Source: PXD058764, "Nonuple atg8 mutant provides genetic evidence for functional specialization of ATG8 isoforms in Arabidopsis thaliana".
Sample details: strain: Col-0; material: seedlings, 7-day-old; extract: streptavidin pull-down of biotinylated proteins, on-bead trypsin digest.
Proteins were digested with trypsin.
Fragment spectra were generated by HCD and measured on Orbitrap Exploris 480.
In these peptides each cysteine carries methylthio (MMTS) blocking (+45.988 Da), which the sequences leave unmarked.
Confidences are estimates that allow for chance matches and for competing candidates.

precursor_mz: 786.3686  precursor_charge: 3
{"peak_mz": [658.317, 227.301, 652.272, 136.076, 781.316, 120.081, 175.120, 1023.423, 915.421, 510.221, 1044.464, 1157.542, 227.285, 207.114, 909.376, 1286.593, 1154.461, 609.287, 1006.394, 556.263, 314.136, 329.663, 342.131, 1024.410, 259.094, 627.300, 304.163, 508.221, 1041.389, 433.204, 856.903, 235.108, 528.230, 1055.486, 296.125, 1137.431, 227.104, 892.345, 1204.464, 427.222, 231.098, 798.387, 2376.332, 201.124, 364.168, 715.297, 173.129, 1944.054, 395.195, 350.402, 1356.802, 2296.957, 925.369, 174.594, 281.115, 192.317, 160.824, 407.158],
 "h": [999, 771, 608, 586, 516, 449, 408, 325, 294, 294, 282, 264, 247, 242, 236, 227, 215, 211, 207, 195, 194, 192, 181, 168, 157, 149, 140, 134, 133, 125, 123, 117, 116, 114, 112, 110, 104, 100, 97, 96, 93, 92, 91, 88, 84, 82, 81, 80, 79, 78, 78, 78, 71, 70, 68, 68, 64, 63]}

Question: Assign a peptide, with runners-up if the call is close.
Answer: EETVSVPESIELEEQPQEER (0.99)

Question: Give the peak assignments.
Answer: [(175.120, "y1"), (231.098, "a2"), (259.094, "b2"), (296.125, "internal-PES-H2O"), (304.163, "y2"), (314.136, "internal-PES"), (329.663, "y5++"), (342.131, "b3-H2O"), (427.222, "internal-PESI"), (433.204, "y3"), (528.230, "b5-H2O"), (556.263, "internal-PESIE"), (627.300, "b6-H2O"), (658.317, "y5"), (856.903, "y14++"), (915.421, "y7"), (1044.464, "y8"), (1157.542, "y9"), (1286.593, "y10")]